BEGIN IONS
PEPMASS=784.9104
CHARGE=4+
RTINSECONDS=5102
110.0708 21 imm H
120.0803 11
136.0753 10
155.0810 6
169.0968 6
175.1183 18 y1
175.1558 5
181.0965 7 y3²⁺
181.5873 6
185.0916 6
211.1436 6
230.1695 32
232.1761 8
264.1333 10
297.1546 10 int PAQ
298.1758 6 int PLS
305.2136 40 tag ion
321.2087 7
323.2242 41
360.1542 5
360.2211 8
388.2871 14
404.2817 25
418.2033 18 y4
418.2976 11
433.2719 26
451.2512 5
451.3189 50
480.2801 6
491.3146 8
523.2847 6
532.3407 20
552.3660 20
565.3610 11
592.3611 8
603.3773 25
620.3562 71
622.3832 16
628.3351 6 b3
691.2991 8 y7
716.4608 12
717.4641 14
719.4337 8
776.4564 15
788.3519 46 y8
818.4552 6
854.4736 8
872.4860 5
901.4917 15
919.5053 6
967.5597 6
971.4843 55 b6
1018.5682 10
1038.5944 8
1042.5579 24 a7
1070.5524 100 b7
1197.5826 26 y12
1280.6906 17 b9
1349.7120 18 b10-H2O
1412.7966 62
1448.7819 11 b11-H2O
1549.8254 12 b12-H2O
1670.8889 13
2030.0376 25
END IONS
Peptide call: (tmtpro)-GEHTQNVPLSVTLATSPAQLPSADGADR
Confidence in the match: fairly high
Formula: C127[13C]7H219N37[15N]2O47 | Mass error: +0.1 ppm | Bonds covered: 10 of 27 | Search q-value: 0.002 | Protein's organism: Mus musculus

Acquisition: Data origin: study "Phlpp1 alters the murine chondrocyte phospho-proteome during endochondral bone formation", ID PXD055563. The sample was sourced from Mus musculus. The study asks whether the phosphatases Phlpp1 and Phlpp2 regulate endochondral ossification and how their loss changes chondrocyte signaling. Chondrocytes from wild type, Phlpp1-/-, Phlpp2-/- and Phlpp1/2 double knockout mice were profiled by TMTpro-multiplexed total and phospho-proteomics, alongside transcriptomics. Sample details: material: chondrocytes; extract: total protein (unenriched); fraction: 12. Proteins were digested with trypsin. Measured on Orbitrap Fusion Lumos.